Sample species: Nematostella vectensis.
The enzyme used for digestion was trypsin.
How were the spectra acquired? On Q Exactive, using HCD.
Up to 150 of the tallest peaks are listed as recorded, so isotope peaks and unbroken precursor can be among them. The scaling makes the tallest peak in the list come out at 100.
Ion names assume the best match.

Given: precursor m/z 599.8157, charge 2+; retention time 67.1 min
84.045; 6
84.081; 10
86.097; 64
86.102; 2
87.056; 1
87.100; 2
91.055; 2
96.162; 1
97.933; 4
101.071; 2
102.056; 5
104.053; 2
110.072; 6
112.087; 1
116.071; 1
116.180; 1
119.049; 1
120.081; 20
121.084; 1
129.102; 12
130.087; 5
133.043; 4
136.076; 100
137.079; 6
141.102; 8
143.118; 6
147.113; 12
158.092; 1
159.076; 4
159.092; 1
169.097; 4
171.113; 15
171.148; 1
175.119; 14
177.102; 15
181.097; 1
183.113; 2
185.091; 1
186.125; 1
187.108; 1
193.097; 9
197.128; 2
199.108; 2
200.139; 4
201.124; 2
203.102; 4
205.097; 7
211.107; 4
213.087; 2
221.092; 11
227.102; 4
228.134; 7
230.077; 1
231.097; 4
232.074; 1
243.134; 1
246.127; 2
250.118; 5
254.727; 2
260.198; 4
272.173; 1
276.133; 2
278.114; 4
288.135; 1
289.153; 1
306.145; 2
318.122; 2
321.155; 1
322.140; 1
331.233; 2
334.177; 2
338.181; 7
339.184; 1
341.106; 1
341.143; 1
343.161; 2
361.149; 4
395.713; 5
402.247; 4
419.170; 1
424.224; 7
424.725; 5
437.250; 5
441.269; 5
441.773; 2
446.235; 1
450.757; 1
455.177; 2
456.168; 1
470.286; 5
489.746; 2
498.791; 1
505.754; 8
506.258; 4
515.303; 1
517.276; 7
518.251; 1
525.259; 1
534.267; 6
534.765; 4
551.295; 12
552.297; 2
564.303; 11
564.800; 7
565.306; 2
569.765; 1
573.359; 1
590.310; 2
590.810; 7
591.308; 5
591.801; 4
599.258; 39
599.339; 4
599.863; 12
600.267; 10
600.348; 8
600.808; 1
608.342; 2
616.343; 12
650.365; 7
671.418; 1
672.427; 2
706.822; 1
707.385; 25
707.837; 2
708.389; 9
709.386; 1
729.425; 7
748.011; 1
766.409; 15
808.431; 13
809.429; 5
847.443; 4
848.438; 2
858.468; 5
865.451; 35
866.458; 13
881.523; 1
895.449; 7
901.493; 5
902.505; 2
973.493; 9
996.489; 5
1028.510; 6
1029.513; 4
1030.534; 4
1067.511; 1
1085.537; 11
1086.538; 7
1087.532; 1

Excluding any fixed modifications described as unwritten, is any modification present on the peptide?
None.

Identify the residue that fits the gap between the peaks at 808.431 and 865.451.
The difference is 57.020, which corresponds to glycine (G), residue mass 57.021.

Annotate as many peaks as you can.
86.10 (immonium L/I); 87.06 (immonium N); 87.10 (immonium L/I iso1); 112.09 (immonium R-NH3); 136.08 (immonium Y); 137.08 (immonium Y iso1); 143.12 (a2); 158.09 (y1-NH3); 159.08 (int GT); 171.11 (b2); 175.12 (y1); 193.10 (int GY-CO); 221.09 (int GY); 278.11 (int GYG); 321.16 (y2-NH3); 322.14 (int YGT); 334.18 (b3); 338.18 (y2); 339.18 (y2 iso1); 395.71 (y7-H2O++); 424.22 (y8-H2O++); 424.73 (y8-H2O++ iso1); 437.25 (y3); 505.75 (y9-H2O++); 506.26 (y9-H2O++ iso1); 534.27 (y4-NH3); 551.30 (y4); 552.30 (y4 iso1); 590.81 (precursor-H2O++); 591.31 (precursor-H2O++ iso1); 650.37 (y5); 707.39 (y6); 708.39 (y6 iso1); 709.39 (y6 iso2); 808.43 (y7); 809.43 (y7 iso1); 847.44 (y8-H2O); 865.45 (y8); 866.46 (y8 iso1); 1028.51 (y9); 1029.51 (y9 iso1); 1067.51 (y10-H2O); 1085.54 (y10); 1086.54 (y10 iso1); 1087.53 (y10 iso2)

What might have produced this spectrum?
#1 LGYGTGVNVYR (secure)

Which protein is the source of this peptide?
Protein kinase domain-containing protein (NEMVEDRAFT_v1g114199, A7SDK2), residues 12 to 22.

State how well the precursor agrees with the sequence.
The mass error is +2.2 ppm, as the calculated m/z is 599.8144.